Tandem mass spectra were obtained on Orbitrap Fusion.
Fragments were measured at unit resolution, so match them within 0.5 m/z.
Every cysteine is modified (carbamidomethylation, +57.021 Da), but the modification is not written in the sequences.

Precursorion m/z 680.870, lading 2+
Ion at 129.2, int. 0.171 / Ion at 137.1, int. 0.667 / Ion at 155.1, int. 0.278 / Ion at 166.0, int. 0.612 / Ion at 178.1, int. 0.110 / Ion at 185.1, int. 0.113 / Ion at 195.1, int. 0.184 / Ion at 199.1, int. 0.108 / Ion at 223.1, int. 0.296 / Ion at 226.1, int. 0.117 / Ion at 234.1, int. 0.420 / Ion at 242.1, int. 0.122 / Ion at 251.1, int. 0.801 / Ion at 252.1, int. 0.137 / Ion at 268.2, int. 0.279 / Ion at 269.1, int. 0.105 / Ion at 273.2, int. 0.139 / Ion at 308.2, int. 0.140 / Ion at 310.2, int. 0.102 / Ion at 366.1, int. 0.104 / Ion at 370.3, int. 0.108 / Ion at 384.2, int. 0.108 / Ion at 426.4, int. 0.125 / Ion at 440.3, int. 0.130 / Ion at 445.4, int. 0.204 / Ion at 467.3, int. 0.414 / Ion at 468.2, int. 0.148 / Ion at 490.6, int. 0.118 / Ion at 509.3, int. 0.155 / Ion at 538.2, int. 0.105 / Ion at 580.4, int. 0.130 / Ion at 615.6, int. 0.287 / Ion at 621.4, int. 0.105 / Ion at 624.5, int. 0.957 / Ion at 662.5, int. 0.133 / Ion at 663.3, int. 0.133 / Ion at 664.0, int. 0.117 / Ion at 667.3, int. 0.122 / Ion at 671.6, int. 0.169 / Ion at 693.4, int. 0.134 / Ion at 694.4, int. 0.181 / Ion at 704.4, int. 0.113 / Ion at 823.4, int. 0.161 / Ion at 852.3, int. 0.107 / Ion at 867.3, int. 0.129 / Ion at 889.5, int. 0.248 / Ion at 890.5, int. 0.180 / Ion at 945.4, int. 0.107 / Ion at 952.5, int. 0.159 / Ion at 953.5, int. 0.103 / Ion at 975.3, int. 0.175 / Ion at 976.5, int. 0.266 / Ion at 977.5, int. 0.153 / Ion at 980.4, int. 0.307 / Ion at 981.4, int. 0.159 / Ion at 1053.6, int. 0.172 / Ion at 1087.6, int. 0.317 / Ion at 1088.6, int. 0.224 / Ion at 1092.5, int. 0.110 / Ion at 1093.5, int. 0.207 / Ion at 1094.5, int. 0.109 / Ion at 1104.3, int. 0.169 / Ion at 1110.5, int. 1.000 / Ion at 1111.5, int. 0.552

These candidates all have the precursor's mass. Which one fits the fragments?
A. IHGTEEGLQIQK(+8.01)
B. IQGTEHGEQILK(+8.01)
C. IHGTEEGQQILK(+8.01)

Option: C; peptide: IHGTEEGQQILK(+8.01).

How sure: 0.99
Peak annotations:
137.1,y1-H2O
155.1,y1
223.1,a2
251.1,b2
268.2,y2
308.2,b3
509.3,y4
538.2,b5
624.5,y11^2+
667.3,b6
694.4,y6
823.4,y7
852.3,b8
952.5,y8
953.5,y8 iso1
980.4,b9
981.4,b9 iso1
1053.6,y9
1093.5,b10
1094.5,b10 iso1
1110.5,y10
1111.5,y10 iso1